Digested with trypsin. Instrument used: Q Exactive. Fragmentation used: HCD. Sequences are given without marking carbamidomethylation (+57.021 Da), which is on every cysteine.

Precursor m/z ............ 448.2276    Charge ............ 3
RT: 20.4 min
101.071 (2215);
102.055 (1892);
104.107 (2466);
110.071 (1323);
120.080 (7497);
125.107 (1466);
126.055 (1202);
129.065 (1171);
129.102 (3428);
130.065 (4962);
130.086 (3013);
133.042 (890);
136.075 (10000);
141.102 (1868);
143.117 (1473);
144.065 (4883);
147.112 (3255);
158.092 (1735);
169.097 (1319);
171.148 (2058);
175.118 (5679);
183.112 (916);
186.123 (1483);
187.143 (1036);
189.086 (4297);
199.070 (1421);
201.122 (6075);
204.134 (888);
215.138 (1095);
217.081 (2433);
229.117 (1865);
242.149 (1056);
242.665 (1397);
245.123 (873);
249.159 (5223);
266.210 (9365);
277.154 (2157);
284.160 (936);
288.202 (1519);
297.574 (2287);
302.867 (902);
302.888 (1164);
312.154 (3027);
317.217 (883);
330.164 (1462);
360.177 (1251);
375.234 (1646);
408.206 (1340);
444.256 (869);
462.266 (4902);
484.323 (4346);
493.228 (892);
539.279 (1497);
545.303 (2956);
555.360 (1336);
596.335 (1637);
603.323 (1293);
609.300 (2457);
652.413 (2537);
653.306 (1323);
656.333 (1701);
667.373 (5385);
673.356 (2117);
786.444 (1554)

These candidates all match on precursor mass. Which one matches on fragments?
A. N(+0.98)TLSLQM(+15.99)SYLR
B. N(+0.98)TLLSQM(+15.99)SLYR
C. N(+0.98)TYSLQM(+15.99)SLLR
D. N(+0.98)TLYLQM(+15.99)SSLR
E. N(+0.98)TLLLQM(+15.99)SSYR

D. b and y ions matched: 4 for A, 3 for B, 3 for C, 8 for D and 3 for E.

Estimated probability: 98%
Assigned peaks: immonium Y (136.075), y1+ (175.118), y4+ (462.266), a2+ (189.086), b3-H2O+ (312.154), y5-CH4SO+ (545.303), y5+ (609.300), b2+ (217.081), immonium Q (101.071), y6-CH4SO+ (673.356), y1-NH3+ (158.092), y3+ (375.234), y7-CH4SO+ (786.444), y2+ (288.202), b3+ (330.164), b2-H2O+ (199.070), y6-H2O++ (360.177), b4+ (493.228), y4-H2O+ (444.256)